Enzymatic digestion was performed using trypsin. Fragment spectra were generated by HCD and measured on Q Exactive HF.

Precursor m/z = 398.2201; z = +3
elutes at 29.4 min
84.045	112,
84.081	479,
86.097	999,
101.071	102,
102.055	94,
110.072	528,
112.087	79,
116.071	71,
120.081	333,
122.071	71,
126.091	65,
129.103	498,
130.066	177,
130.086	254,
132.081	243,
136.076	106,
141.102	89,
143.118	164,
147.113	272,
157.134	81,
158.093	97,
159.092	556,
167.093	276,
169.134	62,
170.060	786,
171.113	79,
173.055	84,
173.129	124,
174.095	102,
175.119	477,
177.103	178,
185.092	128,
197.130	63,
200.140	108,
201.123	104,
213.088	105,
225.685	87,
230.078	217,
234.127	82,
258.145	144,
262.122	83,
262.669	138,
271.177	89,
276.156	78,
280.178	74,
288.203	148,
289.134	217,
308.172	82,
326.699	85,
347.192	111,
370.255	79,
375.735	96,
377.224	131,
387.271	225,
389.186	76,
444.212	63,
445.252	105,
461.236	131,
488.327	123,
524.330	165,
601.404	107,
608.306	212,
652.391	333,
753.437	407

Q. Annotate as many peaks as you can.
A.
ion	m/z
y1	175.119
y2	288.203
y3	387.271
y4	524.330
y4^2	262.669
y6	652.391
y6^2	326.699
y7	753.437
y7^2	377.224
b2	213.088
y1-NH3	158.093
y2-NH3	271.177
a2	185.092
DGG internal	230.078
AHV internal	308.172
immonium L/I	86.097
immonium H	110.072
immonium R-NH3	112.087

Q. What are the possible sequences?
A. PDGGLTGAHVLR (99%)

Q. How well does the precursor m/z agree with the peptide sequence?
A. With a calculated m/z of 398.2193, the error comes to +2.1 ppm.

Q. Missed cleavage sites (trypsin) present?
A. No site was missed.

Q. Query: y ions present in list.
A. y1, y2, y3, y4, y6 and y7.